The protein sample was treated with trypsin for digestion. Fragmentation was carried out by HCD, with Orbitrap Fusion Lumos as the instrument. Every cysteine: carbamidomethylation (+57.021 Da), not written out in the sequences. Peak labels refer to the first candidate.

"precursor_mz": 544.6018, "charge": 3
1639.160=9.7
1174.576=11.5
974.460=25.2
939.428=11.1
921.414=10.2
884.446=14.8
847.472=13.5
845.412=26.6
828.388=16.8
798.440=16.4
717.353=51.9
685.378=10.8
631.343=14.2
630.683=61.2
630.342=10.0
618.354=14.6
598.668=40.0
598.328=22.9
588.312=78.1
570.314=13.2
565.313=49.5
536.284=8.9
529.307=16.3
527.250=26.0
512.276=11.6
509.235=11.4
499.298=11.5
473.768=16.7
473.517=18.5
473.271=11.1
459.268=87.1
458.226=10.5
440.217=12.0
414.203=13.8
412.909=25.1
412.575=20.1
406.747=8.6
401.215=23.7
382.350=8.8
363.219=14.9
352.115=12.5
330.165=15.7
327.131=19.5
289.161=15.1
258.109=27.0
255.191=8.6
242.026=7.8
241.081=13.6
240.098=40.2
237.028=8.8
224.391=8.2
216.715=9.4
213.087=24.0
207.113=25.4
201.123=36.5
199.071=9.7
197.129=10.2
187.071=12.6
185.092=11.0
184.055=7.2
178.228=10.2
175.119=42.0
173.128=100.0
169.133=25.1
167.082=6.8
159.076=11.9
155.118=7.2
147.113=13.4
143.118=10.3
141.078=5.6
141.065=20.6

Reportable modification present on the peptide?
Modifications to report: none.

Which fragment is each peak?
175.119,y1
289.161,y2
459.268,y4
588.312,y5
717.353,y6
845.412,y7
974.460,y8
1174.576,y10
201.123,b2
330.165,b3
458.226,b4
828.388,y7-NH3
414.203,y7-H2O++
440.217,b4-H2O
527.250,b5-H2O
173.128,a2

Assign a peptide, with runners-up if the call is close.
SIEQSIEQEEGLNR (firm)

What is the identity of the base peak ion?
Ion a2 is the peak at m/z 173.128: the first 2 residues (SI), charge 1+, minus CO.

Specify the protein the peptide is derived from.
Syntaxin-1A (Stx1a, O35526), residues 95 to 108.

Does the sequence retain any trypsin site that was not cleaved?
No missed sites.

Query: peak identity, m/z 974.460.
Peak at m/z 974.460, assigned y8: the last 8 residues (EQEEGLNR), charge 1+.